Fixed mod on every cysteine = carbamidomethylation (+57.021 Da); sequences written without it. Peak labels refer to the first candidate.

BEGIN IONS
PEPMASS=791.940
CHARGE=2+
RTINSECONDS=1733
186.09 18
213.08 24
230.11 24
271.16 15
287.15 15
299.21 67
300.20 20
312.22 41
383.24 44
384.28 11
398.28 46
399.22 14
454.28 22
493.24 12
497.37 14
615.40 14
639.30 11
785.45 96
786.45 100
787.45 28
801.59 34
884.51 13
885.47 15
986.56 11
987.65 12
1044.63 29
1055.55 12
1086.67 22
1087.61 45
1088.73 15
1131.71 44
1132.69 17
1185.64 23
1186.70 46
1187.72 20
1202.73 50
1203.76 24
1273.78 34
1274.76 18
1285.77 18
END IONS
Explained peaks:
y7: 785.45
y8 +V: 884.51
y9++ +T: 493.24
y10 +T: 1086.67
y11 +V: 1185.64
b2 +NA: 186.09
b3 +L: 299.21
b4 +V: 398.28
b5 +V: 497.37
a3: 271.16
b4 M+1: 399.22
Match: NALVVTTVPPELSDK (99%)
Mods: none; Matched intensity: 30%; Cleavages seen: 7 of 14; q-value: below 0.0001; Observed mass: 1581.865 Da; Residues whose order the peaks leave open: N1-A2, P9-K15

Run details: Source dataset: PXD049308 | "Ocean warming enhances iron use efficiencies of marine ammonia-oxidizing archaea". The sample originates from Nitrosopumilus maritimus SCM1. Sample conditions: strain: SCM1; material: whole cells; medium: trace metal clean medium with 1 mM ammonia. Proteins were digested with trypsin. The measurements were made on Orbitrap Fusion. Fragment tolerance: 0.5 m/z.